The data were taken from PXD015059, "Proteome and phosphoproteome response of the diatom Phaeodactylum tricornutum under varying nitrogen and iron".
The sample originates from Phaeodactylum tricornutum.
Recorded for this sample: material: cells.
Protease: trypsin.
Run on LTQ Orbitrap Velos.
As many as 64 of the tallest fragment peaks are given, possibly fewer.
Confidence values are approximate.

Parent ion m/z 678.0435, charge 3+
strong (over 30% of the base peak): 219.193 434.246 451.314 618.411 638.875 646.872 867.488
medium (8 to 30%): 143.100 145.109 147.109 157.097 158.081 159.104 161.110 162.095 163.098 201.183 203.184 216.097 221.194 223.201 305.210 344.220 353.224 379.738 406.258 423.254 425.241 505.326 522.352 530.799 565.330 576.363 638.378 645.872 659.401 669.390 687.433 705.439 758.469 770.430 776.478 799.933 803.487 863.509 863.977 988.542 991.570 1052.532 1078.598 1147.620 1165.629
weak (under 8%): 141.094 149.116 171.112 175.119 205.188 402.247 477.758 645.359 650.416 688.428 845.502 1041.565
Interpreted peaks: 305.210 (cleaved tag) | 402.247 (y5-CH4SO^2+) | 406.258 (b1) | 425.241 (y5-H2O^2+) | 434.246 (y5^2+) | 451.314 (y1) | 477.758 (y6^2+) | 505.326 (b2) | 522.352 (y2) | 618.411 (b3) | 669.390 (y3) | 687.433 (b4-H2O) | 705.439 (b4) | 758.469 (b5-H2O) | 770.430 (y4) | 776.478 (b5) | 803.487 (y5-CH4SO) | 845.502 (b6-H2O) | 863.509 (b6) | 867.488 (y5) | 991.570 (b7) | 1078.598 (b8) | 1147.620 (b9-H2O) | 1165.629 (b9)
Ranked matches:
1) [iTRAQ8plex]-TVLSASQSSPTM[Oxidation]AK[iTRAQ8plex] (confidence 0.99)
Mods: an iTRAQ 8-plex tag on the N-terminus, oxidation on M12 and an iTRAQ 8-plex tag on K14
Formula: C72[13C]14H150N22[15N]2O29S
Error: -2.2 ppm
Share of listed intensity explained: 43%
Backbone bonds with an ion: 13 of 13
From protein: Uncharacterized protein (PHATRDRAFT_43228, B7FR22)
Protein positions: 637-650
Observed mass: 2031.109 Da